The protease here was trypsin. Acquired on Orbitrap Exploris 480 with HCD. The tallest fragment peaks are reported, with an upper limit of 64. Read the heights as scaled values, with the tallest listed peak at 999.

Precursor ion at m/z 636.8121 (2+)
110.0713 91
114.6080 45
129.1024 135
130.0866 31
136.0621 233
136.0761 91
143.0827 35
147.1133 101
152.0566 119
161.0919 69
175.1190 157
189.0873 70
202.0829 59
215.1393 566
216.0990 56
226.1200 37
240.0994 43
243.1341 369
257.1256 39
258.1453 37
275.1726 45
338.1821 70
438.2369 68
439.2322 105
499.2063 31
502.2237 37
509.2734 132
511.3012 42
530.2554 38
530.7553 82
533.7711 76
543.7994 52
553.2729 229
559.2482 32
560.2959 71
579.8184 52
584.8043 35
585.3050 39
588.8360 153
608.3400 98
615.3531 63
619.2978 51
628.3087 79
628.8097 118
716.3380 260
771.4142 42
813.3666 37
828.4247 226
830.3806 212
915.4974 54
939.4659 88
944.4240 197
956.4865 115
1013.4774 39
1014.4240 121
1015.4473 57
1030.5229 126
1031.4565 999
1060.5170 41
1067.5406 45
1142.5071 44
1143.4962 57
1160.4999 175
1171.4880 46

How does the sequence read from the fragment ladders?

Charge 2+ and m/z 636.8121 put the neutral mass of the precursor at 1271.610 Da.

The y-ion series, read from the C-terminus, with a start of 19.018 (water plus a proton):
y1 147.1133: +128.0955 = K
y2 275.1726: +128.0593 = Q
y3 438.2369: +163.0643 = Y
y4 509.2734: +71.0365 = A
y5 608.3400: +99.0666 = V
y6 771.4142: +163.0742 = Y
y7 828.4247: +57.0105 = G
y8 956.4865: +128.0618 = Q
Delta mass, final y ion to intact peptide (MH+): 316.13 = maybe C(+57.02) + R; order not shown

b series read N-terminus first; origin at a proton (1.007):
b2 189.0873: +188.0800 = maybe G + M, or S + T; order not shown
b(n) 502.2237: +313.1364 = a gap (residues unknown)

Across the two ladders, b 189.0873 to the complement of y 956.4865: 128.05 = Q

Result: [gap 188.0800]QQGYVAYQK, incomplete where a mass is shown.

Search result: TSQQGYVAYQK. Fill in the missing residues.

- TS: calculated 188.080, observed 188.0800
The whole peptide comes to 1271.615 Da, against 1271.610 measured.

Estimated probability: 90%
Fragment ions:
147.1133 → y(1)
275.1726 → y(2)
438.2369 → y(3)
509.2734 → y(4)
608.3400 → y(5)
771.4142 → y(6)
828.4247 → y(7)
956.4865 → y(8)
189.0873 → b(2)
502.2237 → b(5)
129.1024 → y(1)-H2O
130.0866 → y(1)-NH3
258.1453 → y(2)-NH3
939.4659 → y(8)-NH3
161.0919 → a(2)
628.3087 → parent-NH3++
136.0761 → immonium Y
628.8097 → parent-NH3++ isotope